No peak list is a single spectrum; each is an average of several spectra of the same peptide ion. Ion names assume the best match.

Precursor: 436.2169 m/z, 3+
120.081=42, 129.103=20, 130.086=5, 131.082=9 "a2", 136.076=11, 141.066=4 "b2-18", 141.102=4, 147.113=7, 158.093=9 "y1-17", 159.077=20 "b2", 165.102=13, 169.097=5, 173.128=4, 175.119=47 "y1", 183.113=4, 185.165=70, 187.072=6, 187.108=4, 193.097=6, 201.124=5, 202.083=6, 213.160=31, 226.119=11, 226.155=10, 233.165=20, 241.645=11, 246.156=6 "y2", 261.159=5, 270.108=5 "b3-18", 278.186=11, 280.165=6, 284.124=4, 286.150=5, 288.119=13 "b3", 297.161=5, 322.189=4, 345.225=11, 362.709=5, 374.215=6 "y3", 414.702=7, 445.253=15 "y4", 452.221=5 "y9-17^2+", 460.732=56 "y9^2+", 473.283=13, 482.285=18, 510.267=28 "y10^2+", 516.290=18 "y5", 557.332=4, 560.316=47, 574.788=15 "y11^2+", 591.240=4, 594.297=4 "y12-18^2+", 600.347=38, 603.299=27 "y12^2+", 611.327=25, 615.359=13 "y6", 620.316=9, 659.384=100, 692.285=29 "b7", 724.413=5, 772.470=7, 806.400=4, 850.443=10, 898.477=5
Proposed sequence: TGEVPADVAAQAR plus a sodium ion in place of a proton (+21.982 Da), site not determined [near certain]
Protein: 2-iminobutanoate/2-iminopropanoate deaminase (ridA, P0AF93)
Residues: 39-51
Protein's organism: Escherichia coli

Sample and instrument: The analysed material came from Escherichia coli. Fragmented by HCD.